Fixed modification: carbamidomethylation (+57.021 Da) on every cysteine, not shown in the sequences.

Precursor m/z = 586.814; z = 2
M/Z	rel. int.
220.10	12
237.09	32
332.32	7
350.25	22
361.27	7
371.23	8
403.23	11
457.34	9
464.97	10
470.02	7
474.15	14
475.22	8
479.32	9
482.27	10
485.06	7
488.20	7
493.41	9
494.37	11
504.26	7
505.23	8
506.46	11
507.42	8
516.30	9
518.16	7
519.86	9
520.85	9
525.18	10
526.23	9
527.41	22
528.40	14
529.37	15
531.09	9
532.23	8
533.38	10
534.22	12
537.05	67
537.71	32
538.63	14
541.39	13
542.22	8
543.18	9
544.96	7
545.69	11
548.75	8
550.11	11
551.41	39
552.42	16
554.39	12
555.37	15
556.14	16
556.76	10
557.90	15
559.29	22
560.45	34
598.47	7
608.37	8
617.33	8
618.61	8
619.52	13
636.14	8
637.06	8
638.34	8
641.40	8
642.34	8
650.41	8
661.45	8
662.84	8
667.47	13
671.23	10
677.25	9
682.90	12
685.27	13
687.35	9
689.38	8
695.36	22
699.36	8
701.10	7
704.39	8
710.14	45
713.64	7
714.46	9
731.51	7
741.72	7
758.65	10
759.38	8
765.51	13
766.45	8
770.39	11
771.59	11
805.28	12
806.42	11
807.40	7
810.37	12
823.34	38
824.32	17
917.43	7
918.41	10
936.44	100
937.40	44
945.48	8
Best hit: VHLQYEFTK(+8.01) (99%)
Modifications: a heavy SILAC label on K9
Formula: C49[13C]6H81N11[15N]2O15
Bond coverage: 7 of 8
Measured neutral mass: 1171.613 Da
Stretches of unproven order: T8-K9
Explained peaks:
237.09,b2
332.32,b3-H2O
350.25,b3
403.23,y3
532.23,y4
537.05,y8^2
641.40,b5
695.36,y5
770.39,b6
823.34,y6
824.32,y6 M+1
917.43,b7
918.41,y7-H2O
936.44,y7
937.40,y7 M+1

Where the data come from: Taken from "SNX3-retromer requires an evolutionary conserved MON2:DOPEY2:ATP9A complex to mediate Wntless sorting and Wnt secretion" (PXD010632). Organism of origin: Homo sapiens. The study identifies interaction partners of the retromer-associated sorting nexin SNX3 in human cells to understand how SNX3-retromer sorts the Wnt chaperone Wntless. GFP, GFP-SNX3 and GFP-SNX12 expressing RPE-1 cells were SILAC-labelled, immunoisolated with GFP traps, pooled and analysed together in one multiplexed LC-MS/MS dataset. SILAC-labelled (light/medium/heavy) RPE-1 cells lysed in NP40 buffer; GFP nanotrap immunoisolation; pooled beads eluted in LDS buffer; SDS-PAGE separation; LC-MS/MS on LTQ Orbitrap Velos. Sample conditions: strain: RPE-1; material: cell lysate; extract: GFP nanotrap immunoprecipitation; silac channels: GFP (light), GFP-SNX3 (medium), GFP-SNX12 (heavy). Proteins were subjected to digestion with trypsin. Acquisition: CID on LTQ Orbitrap Velos. The fragment scans are low resolution (about ±0.5 m/z).